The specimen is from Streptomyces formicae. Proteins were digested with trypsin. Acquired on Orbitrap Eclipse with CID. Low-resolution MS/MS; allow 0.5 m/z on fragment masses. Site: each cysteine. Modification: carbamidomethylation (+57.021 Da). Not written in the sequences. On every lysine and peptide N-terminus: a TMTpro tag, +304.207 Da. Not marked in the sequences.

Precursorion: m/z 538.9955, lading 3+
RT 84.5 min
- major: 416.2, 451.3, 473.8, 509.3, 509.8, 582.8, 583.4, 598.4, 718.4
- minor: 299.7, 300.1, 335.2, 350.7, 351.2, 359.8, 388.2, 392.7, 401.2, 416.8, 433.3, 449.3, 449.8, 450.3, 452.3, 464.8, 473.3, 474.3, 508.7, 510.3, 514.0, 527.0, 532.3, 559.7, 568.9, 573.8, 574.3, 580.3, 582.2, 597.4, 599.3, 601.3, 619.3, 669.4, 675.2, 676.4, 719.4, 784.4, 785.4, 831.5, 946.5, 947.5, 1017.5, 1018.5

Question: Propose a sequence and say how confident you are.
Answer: QVSVLDAFK
Estimated confidence: confident

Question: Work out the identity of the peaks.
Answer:
  451.3 y1
  598.4 y2
  669.4 y3
  784.4 y4
  392.7 y4++
  449.3 y5++
  532.3 b2
  718.4 b4
  359.8 b4++
  831.5 b5
  416.2 b5++
  946.5 b6
  473.8 b6++
  1017.5 b7
  509.3 b7++
  582.8 b8++
  350.7 b4-H2O++
  452.3 y1 13C
  599.3 y2 13C
  719.4 b4 13C
  785.4 y4 13C
  947.5 b6 13C
  1018.5 b7 13C

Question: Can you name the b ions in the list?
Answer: b2, b4, b5, b6, b7 and b8.

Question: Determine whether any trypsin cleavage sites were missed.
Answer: Zero missed sites.

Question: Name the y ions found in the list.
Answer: y1, y2, y3, y4 and y5.

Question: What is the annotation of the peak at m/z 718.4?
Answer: For m/z 718.4, the assignment is b4: the first 4 residues (QVSV), charge 1+.